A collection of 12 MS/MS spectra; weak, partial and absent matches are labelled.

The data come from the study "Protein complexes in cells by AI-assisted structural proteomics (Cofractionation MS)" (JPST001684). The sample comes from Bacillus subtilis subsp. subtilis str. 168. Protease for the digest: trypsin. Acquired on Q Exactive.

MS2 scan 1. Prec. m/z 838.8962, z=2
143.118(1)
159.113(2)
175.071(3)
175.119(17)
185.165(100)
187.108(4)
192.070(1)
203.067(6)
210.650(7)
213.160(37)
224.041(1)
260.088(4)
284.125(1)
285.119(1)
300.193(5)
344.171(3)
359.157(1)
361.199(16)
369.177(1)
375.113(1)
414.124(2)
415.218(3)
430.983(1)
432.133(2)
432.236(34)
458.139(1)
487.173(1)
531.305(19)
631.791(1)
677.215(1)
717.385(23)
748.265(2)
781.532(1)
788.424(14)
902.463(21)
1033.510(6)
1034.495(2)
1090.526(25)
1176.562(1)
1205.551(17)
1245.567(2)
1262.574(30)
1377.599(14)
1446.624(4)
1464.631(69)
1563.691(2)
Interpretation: none found

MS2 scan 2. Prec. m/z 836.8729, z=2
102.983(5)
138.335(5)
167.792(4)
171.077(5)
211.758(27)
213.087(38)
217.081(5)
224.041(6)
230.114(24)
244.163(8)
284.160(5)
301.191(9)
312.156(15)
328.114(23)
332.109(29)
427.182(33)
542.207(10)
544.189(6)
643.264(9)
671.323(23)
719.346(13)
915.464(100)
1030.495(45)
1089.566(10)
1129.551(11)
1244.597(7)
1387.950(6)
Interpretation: unassigned

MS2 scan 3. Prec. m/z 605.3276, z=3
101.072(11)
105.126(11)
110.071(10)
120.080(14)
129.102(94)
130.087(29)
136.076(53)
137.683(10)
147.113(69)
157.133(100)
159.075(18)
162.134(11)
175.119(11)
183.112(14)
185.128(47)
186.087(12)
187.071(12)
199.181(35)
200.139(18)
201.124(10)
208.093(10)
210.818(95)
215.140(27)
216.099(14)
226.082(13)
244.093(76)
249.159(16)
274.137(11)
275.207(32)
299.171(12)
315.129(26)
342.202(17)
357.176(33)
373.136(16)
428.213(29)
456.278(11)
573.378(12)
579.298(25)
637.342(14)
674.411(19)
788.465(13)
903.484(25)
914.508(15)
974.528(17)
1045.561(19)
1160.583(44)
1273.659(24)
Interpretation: no peptide assigned

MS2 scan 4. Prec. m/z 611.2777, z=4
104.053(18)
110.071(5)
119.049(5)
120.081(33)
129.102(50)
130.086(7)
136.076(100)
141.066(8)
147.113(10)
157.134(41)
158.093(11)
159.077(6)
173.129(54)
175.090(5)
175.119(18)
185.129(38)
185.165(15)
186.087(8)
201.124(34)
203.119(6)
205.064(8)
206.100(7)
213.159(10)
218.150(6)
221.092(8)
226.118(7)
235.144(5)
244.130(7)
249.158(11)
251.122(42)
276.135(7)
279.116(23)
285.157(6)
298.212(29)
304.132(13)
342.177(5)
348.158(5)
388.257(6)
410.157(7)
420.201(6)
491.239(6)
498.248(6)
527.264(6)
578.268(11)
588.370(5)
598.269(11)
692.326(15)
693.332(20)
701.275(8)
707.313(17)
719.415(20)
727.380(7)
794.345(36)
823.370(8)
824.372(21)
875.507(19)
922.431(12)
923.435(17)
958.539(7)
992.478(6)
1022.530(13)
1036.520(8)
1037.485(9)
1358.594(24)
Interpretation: MFMAYGVNAVYGTDKSESAMNR, probability 0.99
Precursor mass error: +0.1 ppm | Order not shown by the fragments: M1-F2, A4-G6, V7-V10, G12-T13, M20-N21
Labelled peaks: 175.119 y1, 420.201 y3, 491.239 y4, 578.268 y5, 707.313 y6, 794.345 y7, 922.431 y8, 1037.485 y9, 598.269 y11^2, 1358.594 y12, 279.116 b2, 410.157 b3, 701.275 b6, 158.093 y1-NH3, 251.122 a2, 285.157 internal VNA, 342.177 internal GVNA, 104.053 Imm-M, 120.081 Imm-F, 136.076 Imm-Y

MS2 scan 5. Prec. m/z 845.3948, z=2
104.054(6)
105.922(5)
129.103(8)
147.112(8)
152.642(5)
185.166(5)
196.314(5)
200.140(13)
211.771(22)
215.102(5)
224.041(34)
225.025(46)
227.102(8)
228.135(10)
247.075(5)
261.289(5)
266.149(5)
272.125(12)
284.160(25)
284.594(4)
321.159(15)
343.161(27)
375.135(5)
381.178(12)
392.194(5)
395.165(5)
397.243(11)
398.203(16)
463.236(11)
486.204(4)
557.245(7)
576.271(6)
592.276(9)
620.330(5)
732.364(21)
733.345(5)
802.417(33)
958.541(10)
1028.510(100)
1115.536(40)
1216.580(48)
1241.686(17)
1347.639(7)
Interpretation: AGVDMTSPEPIEAAC[+71.0371]K, probability 0.90
Labelled peaks: 147.112 y1, 321.159 y2, 392.194 y3, 463.236 y4, 592.276 y5, 802.417 y7, 1028.510 y9, 1115.536 y10, 1216.580 y11, 1347.639 y12, 228.135 b3, 343.161 b4, 129.103 y1-H2O, 557.245 b6-H2O, 200.140 a3, 215.102 internal VD, 227.102 internal PE, 247.075 internal DM, 272.125 internal GVD, 104.054 Imm-M

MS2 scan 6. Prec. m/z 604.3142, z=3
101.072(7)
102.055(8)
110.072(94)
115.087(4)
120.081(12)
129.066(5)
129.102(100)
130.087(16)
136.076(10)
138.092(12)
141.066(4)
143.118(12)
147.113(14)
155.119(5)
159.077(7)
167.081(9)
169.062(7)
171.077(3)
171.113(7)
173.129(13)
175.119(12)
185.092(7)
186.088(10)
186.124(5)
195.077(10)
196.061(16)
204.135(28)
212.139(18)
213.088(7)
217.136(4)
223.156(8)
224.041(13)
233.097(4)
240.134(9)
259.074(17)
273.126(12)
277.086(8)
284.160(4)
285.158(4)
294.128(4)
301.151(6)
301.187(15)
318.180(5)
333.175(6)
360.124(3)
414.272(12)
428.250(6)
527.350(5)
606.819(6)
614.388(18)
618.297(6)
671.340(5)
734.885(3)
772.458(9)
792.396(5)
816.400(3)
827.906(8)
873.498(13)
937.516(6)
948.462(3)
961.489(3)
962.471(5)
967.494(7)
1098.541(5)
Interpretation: KDVDGVFLSKM[Oxidation]ELEGK, probability 0.60
Labelled peaks: 147.113 y1, 204.135 y2, 333.175 y3, 734.885 y13^2, 961.489 b9, 129.102 y1-H2O, 130.087 y1-NH3, 186.124 y2-H2O, 428.250 y4-H2O, 102.055 Imm-E, 120.081 Imm-F

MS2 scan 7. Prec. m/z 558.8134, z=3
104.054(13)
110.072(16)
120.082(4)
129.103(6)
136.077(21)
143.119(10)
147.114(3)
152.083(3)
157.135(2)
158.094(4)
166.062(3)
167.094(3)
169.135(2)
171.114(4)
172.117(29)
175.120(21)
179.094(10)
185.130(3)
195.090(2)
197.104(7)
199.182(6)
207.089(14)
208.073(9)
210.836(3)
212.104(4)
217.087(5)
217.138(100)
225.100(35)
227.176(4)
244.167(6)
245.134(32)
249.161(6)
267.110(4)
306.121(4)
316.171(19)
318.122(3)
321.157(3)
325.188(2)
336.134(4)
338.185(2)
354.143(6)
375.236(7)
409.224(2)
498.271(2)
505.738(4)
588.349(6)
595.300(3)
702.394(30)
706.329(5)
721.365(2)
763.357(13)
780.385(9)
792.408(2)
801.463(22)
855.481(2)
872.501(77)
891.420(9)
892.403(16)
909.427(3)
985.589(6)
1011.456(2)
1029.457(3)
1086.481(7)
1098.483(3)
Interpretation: unknown

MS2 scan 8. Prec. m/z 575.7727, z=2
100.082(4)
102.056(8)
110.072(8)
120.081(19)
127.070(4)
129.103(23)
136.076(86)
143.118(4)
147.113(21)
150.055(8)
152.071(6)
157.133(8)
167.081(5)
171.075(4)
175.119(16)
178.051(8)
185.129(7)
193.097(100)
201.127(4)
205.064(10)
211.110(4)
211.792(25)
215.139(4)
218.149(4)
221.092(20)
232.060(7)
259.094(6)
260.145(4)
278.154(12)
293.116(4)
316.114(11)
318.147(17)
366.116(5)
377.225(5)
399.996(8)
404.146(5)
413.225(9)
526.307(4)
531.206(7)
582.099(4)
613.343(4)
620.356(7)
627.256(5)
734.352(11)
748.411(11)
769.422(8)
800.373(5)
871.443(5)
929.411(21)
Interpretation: no confident match

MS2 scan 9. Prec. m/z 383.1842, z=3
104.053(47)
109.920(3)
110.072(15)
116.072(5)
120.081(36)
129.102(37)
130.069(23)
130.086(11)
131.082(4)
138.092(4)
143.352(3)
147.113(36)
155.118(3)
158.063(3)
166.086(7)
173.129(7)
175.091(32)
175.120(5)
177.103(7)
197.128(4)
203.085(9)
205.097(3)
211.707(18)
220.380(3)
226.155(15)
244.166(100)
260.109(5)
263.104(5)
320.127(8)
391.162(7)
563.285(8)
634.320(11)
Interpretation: unidentified

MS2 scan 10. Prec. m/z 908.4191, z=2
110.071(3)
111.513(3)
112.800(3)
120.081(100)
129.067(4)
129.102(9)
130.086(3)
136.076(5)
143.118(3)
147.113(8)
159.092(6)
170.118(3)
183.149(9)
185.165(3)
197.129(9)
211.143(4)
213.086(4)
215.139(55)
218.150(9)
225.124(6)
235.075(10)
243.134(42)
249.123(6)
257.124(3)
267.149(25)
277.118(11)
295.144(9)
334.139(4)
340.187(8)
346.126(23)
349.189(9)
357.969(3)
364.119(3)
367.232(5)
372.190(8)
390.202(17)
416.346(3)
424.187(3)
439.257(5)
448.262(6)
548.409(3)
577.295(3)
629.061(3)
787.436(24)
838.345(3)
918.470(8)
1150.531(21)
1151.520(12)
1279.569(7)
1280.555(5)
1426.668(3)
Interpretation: no reliable match

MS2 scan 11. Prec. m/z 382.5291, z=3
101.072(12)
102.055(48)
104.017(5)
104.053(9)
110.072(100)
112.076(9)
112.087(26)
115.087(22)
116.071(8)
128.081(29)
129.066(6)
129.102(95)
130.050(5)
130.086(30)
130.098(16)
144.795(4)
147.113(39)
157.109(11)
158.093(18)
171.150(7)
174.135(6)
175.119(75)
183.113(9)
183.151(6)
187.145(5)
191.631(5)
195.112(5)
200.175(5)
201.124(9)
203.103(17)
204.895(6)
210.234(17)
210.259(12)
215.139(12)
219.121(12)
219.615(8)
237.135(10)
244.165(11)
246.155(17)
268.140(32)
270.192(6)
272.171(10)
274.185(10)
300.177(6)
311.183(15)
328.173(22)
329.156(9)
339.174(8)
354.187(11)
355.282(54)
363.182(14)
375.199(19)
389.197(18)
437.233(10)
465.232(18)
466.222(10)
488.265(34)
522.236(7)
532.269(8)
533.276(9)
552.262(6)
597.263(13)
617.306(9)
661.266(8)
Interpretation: none found

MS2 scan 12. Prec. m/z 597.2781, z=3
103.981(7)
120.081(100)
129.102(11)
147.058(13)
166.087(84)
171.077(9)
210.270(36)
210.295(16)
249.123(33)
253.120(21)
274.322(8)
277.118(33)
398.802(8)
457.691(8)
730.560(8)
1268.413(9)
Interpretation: no confident match